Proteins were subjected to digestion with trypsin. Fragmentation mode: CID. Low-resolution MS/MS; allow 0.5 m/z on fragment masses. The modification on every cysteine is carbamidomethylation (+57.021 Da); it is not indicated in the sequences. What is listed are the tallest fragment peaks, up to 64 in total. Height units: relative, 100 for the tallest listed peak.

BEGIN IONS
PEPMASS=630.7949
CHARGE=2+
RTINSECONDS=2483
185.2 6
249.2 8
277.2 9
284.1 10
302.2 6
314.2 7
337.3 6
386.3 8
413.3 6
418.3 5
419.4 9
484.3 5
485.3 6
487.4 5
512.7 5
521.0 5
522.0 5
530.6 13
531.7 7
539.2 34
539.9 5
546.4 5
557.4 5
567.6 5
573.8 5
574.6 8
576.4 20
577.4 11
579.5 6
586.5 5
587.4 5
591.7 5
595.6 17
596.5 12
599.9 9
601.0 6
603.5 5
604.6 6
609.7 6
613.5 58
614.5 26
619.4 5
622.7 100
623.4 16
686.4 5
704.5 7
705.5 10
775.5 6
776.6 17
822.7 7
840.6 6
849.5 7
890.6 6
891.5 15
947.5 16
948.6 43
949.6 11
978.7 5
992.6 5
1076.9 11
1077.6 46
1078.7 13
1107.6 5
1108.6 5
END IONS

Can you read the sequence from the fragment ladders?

Precursor neutral mass is 1259.575 Da (m/z 630.7949, charge state 2+).

y series, C-terminal residue first, counted from water plus a proton (19.018):
y2 284.1: +265.1 = a gap that fits H + K/Q (order open)
y3 413.3: +129.2 = E
y4 576.4: +163.1 = Y
y5 704.5: +128.1 = K/Q
y6 775.5: +71.0 = A
y7 890.6: +115.1 = D
y8 947.5: +56.9 = G
The gap from the last y ion to the whole peptide (MH+) is 313.1, which corresponds to an unresolved gap

b-ion ladder, read starting at the N-terminus, from a single proton (1.007):
b2 185.2: +184.2 = a gap that fits A + L/I, or P + S (order open)
b3 314.2: +129.0 = E
b? 557.4: +243.2 = a gap that fits D + K/Q, or E + N, or G + W, or R + S (order open)

These steps get as far as [184.2]EGDA(K/Q)YE[265.1], leaving the gaps open.

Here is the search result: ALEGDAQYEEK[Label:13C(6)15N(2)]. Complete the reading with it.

- AL: calculated 184.121, observed 184.2
- EK[Label:13C(6)15N(2)]: calculated 265.152, observed 265.1
The peptide's calculated mass is 1259.576 Da.

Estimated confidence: high
Fragment ions: b2 (185.2), y2 (284.1), b3 (314.2), y3 (413.3), y9²⁺ (539.2), b6 (557.4), y4 (576.4), y10²⁺ (595.6), parent-NH3²⁺ (622.7), y5-H2O (686.4), y5 (704.5), y6 (775.5), y7 (890.6), y8 (947.5)